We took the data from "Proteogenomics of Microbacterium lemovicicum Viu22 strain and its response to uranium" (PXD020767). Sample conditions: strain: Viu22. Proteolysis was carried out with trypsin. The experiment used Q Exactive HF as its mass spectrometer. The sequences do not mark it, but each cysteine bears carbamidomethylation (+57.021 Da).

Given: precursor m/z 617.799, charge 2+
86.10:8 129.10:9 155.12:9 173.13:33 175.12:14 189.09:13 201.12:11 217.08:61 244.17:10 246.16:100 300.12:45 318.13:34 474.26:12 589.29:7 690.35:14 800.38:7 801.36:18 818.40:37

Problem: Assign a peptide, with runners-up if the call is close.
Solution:
- TDTVQTDLDAR 99%

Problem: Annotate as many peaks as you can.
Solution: imm L/I = 86.10, internal TV-CO = 173.13, y1 = 175.12, a2 = 189.09, internal TV = 201.12, b2 = 217.08, y2 = 246.16, b3-H2O = 300.12, b3 = 318.13, y4 = 474.26, y5 = 589.29, y6 = 690.35, y7-H2O = 800.38, y7-NH3 = 801.36, y7 = 818.40

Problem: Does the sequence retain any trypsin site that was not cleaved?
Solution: None were missed.

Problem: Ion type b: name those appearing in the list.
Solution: b2 and b3.

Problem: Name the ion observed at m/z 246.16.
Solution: The annotation at m/z 246.16 is y2, which stands for the last 2 residues (AR), charge 1+.

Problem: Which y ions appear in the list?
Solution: y1, y2, y4, y5, y6 and y7.